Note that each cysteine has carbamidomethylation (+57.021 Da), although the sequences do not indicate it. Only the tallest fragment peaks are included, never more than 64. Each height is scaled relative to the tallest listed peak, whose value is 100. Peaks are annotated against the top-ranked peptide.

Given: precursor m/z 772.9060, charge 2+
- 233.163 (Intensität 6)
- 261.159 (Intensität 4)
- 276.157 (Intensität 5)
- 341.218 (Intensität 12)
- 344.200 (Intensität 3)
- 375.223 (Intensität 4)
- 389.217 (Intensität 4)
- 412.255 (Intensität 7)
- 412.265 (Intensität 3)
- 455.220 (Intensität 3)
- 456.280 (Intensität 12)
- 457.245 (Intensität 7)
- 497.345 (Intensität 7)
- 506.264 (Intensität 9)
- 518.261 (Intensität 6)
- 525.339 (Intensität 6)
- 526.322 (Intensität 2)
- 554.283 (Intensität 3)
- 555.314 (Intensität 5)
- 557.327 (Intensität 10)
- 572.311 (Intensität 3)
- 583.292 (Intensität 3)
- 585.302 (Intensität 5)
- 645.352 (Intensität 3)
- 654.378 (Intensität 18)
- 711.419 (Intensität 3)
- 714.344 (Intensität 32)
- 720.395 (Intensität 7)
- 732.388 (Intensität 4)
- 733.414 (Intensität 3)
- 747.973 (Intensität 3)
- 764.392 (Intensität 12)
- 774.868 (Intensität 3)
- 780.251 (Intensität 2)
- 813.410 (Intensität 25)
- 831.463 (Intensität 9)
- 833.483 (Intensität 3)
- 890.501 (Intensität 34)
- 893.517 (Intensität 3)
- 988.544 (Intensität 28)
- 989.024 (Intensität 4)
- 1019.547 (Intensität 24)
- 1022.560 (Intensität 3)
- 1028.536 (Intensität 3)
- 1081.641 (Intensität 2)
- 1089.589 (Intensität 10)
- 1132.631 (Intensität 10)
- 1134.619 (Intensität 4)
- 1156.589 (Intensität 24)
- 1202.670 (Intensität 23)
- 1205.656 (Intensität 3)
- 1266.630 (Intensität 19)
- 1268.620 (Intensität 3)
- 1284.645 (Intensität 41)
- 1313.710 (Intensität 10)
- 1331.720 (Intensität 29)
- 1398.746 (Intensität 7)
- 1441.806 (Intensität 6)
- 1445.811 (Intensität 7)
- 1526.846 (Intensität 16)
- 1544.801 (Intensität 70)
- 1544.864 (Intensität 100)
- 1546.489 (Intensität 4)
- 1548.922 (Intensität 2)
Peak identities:
m/z 457.25: y3 +YFK
m/z 585.30: y4 +Q
m/z 714.34: y5 +E
m/z 813.41: y6 +V
m/z 1156.59: y8 +EK[hydroxyisobutyryl]
m/z 1284.65: y9 +Q
m/z 261.16: b2 +FL
m/z 389.22: b3 +Q
m/z 518.26: b4 +E
m/z 732.39: b5 +K[hydroxyisobutyryl]
m/z 831.46: b6 +V
m/z 1266.63: y9-H2O
m/z 233.16: a2
m/z 764.39: precursor-NH3^2
m/z 1544.80: precursor
Peptide candidates:
  FLQEK[hydroxyisobutyryl]VEQYFK [90%]
Mods: hydroxyisobutyrylation on K5
Molecular formula: C74H109N15O21
Theoretical neutral mass: 1543.7922 Da
Cleavages seen: 7 of 10
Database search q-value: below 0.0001
Protein: Presequence protease, mitochondrial (Pitrm1, Q8K411)
Protein positions: 484-494
Taxon: Mus musculus
Order taken from the database: F1-L2, Y9-K11

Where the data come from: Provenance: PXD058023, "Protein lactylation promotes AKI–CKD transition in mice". The sample was taken from Mus musculus. Conditions of this sample: material: kidney. Protein digestion was performed with trypsin. Spectra from timsTOF Pro. The peak lists were processed by MaxQuant, which moves fragments of known charge to their 1+ m/z.